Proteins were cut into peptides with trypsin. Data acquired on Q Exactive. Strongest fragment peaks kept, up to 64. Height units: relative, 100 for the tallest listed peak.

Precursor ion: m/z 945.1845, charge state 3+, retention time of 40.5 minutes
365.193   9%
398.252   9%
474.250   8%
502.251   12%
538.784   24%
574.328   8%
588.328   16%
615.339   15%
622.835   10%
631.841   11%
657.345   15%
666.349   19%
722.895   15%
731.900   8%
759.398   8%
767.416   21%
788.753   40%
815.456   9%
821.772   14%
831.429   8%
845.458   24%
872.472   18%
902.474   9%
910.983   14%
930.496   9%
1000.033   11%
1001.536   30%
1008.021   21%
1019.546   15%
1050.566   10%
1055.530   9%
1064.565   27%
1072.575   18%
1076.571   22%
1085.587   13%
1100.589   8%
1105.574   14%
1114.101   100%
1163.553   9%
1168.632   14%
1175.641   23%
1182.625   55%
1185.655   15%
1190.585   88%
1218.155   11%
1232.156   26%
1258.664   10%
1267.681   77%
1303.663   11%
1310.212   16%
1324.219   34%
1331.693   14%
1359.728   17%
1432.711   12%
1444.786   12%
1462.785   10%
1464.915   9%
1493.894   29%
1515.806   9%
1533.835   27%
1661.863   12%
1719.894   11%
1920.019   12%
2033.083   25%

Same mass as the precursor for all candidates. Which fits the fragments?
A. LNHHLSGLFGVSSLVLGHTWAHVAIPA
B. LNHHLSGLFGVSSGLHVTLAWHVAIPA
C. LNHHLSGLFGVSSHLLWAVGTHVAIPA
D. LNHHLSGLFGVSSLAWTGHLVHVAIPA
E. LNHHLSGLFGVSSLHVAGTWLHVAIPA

Result: D, LNHHLSGLFGVSSLAWTGHLVHVAIPA. Count the b and y ions that match: 18 for A, 16 for B, 16 for C, 24 for D and 18 for E.

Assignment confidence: 0.99
Matched peaks:
| m/z | ion |
|---|---|
| 365.193 | b3 |
| 502.251 | b4 |
| 615.339 | b5 |
| 759.398 | b7 |
| 872.472 | b8 |
| 1019.546 | b9 |
| 1076.571 | b10 |
| 538.784 | b10^2 |
| 1175.641 | b11 |
| 588.328 | b11^2 |
| 631.841 | b12^2 |
| 1462.785 | b14 |
| 731.900 | b14^2 |
| 1533.835 | b15 |
| 767.416 | b15^2 |
| 1719.894 | b16 |
| 910.983 | b17^2 |
| 1008.021 | b19^2 |
| 1064.565 | b20^2 |
| 1114.101 | b21^2 |
| 1182.625 | b22^2 |
| 1232.156 | b23^2 |
| 1267.681 | b24^2 |
| 1324.219 | b25^2 |
| 1001.536 | b9-18 |
| 622.835 | b12-18^2 |
| 1331.693 | b13-18 |
| 666.349 | b13-18^2 |
| 1444.786 | b14-18 |
| 722.895 | b14-18^2 |
| 1515.806 | b15-18 |
| 902.474 | b17-17^2 |
| 930.496 | b18-18^2 |
| 1105.574 | b21-17^2 |
| 1258.664 | b24-18^2 |